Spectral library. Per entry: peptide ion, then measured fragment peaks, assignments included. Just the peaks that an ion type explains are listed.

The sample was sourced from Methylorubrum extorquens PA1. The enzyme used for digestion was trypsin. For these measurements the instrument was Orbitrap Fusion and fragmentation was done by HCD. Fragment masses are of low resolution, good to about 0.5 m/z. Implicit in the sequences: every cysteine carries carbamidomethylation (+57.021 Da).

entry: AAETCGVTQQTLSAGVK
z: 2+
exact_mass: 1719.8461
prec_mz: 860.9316
mz: [115.24, 130.16, 143.19, 147.28, 272.04, 303.15, 345.14, 461.25, 574.44, 590.14, 671.34, 675.40, 676.36, 803.75, 804.65, 931.74, 932.69, 1032.60, 1033.74, 1188.72, 1189.72, 1449.91]
int: [1527, 2269, 2365, 1907, 2456, 2205, 2138, 2417, 1642, 1589, 1499, 4730, 2291, 4298, 1156, 2399, 1301, 9999, 1307, 4520, 1277, 1129]
ion: ["a2", "y1-NH3", "b2", "y1", "b3", "y3", "a4", "y5", "y6", "b6", "b7-H2O", "y7", "y7 isotope", "y8", "y8 isotope", "y9", "y9 isotope", "y10", "y10 isotope", "y12", "y12 isotope", "y14"]
P(correct): 0.99

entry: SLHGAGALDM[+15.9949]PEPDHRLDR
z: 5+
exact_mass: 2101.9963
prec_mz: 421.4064
mz: [110.21, 173.19, 175.07, 348.78, 395.21, 411.72, 454.66, 523.37, 567.74, 594.37, 822.56]
int: [818, 1155, 2805, 9999, 647, 1680, 3977, 1158, 2168, 2147, 582]
ion: ["Imm-H", "a2", "y1", "y5++", "b4", "b9++", "y7++", "b6", "y9++ or b16+++", "b7", "b9"]
P(correct): 0.99

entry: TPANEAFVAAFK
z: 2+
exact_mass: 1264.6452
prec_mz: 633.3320
mz: [120.08, 129.09, 147.17, 171.21, 199.14, 270.19, 365.37, 384.37, 582.76, 624.62, 682.48, 753.63, 882.49, 996.59, 1067.70, 1068.54]
int: [1913, 3329, 2040, 2980, 7133, 1632, 1814, 1649, 4218, 9999, 1908, 2507, 1529, 2793, 3375, 1214]
ion: ["Imm-F", "y1-H2O", "y1", "a2", "b2", "b3", "y3", "b4", "y11++", "precursor-H2O++", "y6", "y7", "y8", "y9", "y10", "y10 isotope"]
P(correct): 0.99

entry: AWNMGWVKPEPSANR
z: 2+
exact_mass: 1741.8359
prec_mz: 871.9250
mz: [158.09, 159.13, 175.05, 372.24, 544.15, 743.48, 746.28, 770.49, 771.59, 845.63, 863.42, 898.54, 997.72, 1183.67, 1240.79]
int: [1174, 1460, 1429, 2088, 2419, 3558, 1836, 9999, 2302, 2029, 3228, 4494, 1505, 2164, 2735]
ion: ["y1-NH3", "Imm-W", "y1", "b3", "y5", "y13++", "b6", "y7", "y7 isotope", "b7", "precursor-H2O++", "y8", "y9", "y10", "y11"]
P(correct): 0.99